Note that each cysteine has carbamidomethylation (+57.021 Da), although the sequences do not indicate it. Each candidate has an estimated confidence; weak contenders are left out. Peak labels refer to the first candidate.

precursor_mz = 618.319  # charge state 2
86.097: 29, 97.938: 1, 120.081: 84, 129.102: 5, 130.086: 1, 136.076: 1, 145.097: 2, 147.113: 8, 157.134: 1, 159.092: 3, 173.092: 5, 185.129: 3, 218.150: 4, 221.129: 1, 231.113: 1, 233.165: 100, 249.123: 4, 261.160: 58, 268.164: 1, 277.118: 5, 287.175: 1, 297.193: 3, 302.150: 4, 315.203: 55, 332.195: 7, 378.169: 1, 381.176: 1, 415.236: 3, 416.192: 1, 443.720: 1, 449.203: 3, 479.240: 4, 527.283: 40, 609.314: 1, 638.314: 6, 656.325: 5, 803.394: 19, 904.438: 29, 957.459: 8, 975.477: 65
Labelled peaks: immonium L/I at 86.097; immonium F at 120.081; y1-H2O at 129.102; y1-NH3 at 130.086; int AT-CO at 145.097; y1 at 147.113; int LA-CO at 157.134; int AT at 173.092; int LA at 185.129; y2 at 218.150; int TF-CO at 221.129; int TF-H2O at 231.113; a2 at 233.165; int TF at 249.123; b2 at 261.160; int FE at 277.118; y3-H2O at 297.193; y3 at 315.203; b3 at 332.195; int TFE at 378.169; int PDPA at 381.176; b4-H2O at 415.236; y8-H2O++ at 443.720; int ATFE at 449.203; y9-H2O++ at 479.240; y5 at 527.283; p-H2O++ at 609.314; y6-H2O at 638.314; y6 at 656.325; y7 at 803.394; y8 at 904.438; y9-H2O at 957.459; y9 at 975.477
Possible identities: {"FLATFEPDPAK": "very high"}
Molecular formula: C59H86N12O17
Theoretical neutral mass: 1234.6234 Da
Intensity explained: 98%
Backbone bonds with an ion: 8 of 10
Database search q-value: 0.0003
Measured neutral mass: 1234.623 Da
Order not fixed by the main ion series: F1-L2, P7-D8

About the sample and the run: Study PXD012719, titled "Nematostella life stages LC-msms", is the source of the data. Sample species: Nematostella vectensis. Digested with trypsin. MS instrument: Q Exactive. These are deconvoluted peaks, so an ion of higher charge, the precursor included, can appear at its 1+ m/z.